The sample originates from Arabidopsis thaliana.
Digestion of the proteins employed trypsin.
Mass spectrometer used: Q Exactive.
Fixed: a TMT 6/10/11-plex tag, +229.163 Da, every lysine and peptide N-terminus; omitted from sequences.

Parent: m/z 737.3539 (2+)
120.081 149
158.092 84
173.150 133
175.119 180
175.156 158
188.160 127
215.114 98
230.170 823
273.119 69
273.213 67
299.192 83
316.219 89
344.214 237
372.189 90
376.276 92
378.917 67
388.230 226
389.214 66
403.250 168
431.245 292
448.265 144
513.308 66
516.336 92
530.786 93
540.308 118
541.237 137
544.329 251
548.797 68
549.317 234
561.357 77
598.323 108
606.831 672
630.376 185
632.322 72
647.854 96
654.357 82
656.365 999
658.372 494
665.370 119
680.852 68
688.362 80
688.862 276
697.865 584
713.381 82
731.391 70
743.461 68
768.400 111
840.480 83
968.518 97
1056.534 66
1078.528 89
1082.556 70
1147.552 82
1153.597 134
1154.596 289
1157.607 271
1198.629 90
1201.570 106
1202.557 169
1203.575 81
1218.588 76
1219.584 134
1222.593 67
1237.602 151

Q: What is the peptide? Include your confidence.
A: NSLNIS[Phospho]M[Oxidation]RDV [firm, 99%]

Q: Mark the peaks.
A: 230.170 = cleaved tag; 316.219 = a1; 344.214 = b1; 372.189 = y3-NH3; 389.214 = y3; 403.250 = a2; 431.245 = b2; 516.336 = a3; 544.329 = b3; 630.376 = a4; 658.372 = b4; 688.362 = p-H3PO4²⁺; 840.480 = b6-H3PO4

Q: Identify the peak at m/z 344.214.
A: m/z 344.214 is identified as b1, representing the first residue (N), charge 1+.

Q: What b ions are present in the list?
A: b1, b2, b3 and b4.

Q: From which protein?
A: Calcium-dependent protein kinase 6 (CPK6, Q38872), residues 535 to 544; the same sequence is also encoded elsewhere (other genes: 2).

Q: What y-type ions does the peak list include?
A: y3.